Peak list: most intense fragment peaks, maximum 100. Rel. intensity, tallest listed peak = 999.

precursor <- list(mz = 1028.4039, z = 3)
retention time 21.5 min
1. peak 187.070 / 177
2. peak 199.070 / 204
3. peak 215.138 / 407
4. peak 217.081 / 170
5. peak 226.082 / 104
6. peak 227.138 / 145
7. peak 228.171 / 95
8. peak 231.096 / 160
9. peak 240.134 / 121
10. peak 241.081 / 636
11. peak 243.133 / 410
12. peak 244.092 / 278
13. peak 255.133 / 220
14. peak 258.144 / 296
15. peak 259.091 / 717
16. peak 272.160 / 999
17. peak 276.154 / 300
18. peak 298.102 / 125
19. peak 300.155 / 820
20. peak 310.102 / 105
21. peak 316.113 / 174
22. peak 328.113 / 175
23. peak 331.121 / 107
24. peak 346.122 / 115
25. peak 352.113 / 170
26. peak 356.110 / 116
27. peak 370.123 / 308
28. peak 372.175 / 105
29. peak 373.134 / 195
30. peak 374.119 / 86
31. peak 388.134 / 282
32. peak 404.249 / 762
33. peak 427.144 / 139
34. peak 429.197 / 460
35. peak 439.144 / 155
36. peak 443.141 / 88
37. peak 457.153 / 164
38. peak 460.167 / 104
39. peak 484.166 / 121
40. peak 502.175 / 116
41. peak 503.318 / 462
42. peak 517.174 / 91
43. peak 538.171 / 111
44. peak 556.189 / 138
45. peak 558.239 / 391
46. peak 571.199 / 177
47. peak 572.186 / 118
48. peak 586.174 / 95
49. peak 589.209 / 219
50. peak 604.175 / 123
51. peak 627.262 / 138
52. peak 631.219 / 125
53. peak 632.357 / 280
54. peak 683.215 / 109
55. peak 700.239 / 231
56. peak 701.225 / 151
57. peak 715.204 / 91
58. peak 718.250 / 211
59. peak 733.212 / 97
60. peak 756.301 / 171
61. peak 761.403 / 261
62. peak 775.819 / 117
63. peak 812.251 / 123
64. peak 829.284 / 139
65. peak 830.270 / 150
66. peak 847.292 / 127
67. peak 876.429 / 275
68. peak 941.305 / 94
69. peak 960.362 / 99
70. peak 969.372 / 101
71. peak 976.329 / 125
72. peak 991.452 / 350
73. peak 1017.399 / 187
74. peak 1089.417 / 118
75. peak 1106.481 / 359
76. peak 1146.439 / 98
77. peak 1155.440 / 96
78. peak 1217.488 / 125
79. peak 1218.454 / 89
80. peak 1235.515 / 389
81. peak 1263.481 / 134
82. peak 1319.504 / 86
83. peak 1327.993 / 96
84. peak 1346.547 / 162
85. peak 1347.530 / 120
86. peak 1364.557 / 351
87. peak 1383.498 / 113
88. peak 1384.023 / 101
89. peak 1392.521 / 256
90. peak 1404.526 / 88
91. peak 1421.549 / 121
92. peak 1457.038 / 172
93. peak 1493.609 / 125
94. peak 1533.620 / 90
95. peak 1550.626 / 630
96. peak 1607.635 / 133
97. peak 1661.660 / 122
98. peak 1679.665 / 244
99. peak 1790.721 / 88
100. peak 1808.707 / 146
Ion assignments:
* 276.15 = y_2
* 404.25 = y_3
* 503.32 = y_4
* 632.36 = y_5
* 761.40 = y_6
* 876.43 = y_7
* 991.45 = y_8
* 1106.48 = y_9
* 1235.52 = y_10
* 1364.56 = y_11
* 1493.61 = y_12
* 1550.63 = y_13
* 775.82 = y_13++
* 1679.67 = y_14
* 1808.71 = y_15
* 969.37 = y_16++
* 1155.44 = y_19++
* 1263.48 = y_21++
* 1327.99 = y_22++
* 1392.52 = y_23++
* 1457.04 = y_24++
* 300.16 = b_2
* 429.20 = b_3
* 558.24 = b_4
* 1017.40 = b_8
* 1146.44 = b_9
* 1404.53 = b_11
* 258.14 = y_2-H2O
* 1346.55 = y_11-H2O
* 1347.53 = y_11-NH3
* 1533.62 = y_13-NH3
* 1661.66 = y_14-H2O
* 1790.72 = y_15-H2O
* 960.36 = y_16-H2O++
* 1089.42 = y_18-H2O++
* 1319.50 = y_22-NH3++
* 1384.02 = y_23-NH3++
* 627.26 = b_5-H2O
* 756.30 = b_6-H2O
* 272.16 = a_2
* 187.07 = internal EG
* 199.07 = internal ES-H2O
* 217.08 = internal ES
* 226.08 = internal EN-H2O
* 228.17 = internal VK
* 231.10 = internal EE-CO
* 241.08 = internal EE-H2O
* 244.09 = internal EN
* 259.09 = internal EE
* 298.10 = internal EEG-H2O
* 316.11 = internal EEG
* 328.11 = internal EES-H2O
* 331.12 = internal SEN
* 346.12 = internal EES
* 356.11 = internal EED-H2O
* 370.12 = internal EEE-H2O
* 373.13 = internal ENE
* 374.12 = internal EED
* 388.13 = internal EEE
* 460.17 = internal ESEN
* 502.18 = internal ENEE
* 517.17 = internal EEEE
Rank 1: [Carbamidomethyl]-IEEESENEEEEEGEEEDDDEEVKEK
Conf.: favoured
Other possibilities: IE[Carbamidomethyl]EESENEEEEEGEEEDDDEEVKEK (outside chance)

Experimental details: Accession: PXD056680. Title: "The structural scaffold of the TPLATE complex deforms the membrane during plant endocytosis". Sample origin: Arabidopsis thaliana. The study determines the structure and flexibility of the plant TPLATE endocytic complex by integrative structural approaches including crosslinking mass spectrometry. Purified TPLATE complex crosslinked with DSSO in solution, reduced, alkylated, Trypsin/LysC digested; nanoLC on 50 cm μPAC C18 column, Orbitrap Fusion Lumos data-dependent acquisition with stepped HCD. Protease for the digest: trypsin.